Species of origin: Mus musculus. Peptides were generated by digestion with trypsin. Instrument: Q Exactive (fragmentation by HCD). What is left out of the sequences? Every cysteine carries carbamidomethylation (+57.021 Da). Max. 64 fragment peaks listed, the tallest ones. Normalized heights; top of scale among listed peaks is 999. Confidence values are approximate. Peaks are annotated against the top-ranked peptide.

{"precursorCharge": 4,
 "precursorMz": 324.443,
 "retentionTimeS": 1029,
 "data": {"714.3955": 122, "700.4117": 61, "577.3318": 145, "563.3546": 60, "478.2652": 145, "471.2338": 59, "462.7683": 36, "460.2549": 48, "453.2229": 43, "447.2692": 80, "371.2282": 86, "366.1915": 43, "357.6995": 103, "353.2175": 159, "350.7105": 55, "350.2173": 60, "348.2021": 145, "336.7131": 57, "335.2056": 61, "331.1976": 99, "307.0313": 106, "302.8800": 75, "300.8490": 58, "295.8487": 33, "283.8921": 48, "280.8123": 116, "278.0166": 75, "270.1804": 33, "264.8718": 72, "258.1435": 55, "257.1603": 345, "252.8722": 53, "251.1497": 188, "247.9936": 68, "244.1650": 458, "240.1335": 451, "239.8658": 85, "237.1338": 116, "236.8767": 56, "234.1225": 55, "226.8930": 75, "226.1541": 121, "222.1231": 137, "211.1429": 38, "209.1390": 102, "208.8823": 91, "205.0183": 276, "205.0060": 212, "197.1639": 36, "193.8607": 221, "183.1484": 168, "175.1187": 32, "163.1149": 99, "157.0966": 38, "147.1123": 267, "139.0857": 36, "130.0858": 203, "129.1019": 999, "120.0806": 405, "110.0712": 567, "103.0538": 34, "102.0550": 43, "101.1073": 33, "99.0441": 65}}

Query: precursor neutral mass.
1293.743 Da = 4 × (m/z − 1.00728).

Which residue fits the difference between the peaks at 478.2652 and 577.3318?
The difference is 99.0666, which corresponds to valine (V), residue mass 99.0684.

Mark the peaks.
147.11 (y1+ +K), 244.17 (y2+ +P), 331.20 (y3+ +S), 478.27 (y4+ +F), 577.33 (y5+ +V), 714.40 (y6+ +H), 357.70 (y6++), 462.77 (y8++ +PL), 258.14 (b2+ +EK), 371.23 (b3+ +I), 129.10 (y1-H2O+), 130.09 (y1-NH3+), 226.15 (y2-H2O+), 157.10 (y3-H2O++), 460.25 (y4-H2O+), 240.13 (b2-H2O+), 353.22 (b3-H2O+), 563.35 (b5-H2O+), 700.41 (b6-H2O+), 350.71 (b6-H2O++), 102.06 (a1+), 183.15 (int IP-CO), 209.14 (int HV-CO), 211.14 (int IP), 237.13 (int HV), 251.15 (int LH), 348.20 (int PLH), 350.22 (int LHV), 447.27 (int PLHV), 471.23 (int HVFS), 101.11 (immonium K), 110.07 (immonium H), 120.08 (immonium F)

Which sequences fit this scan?
* EKIPLHVFSPK (0.99)

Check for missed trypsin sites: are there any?
1, after K2.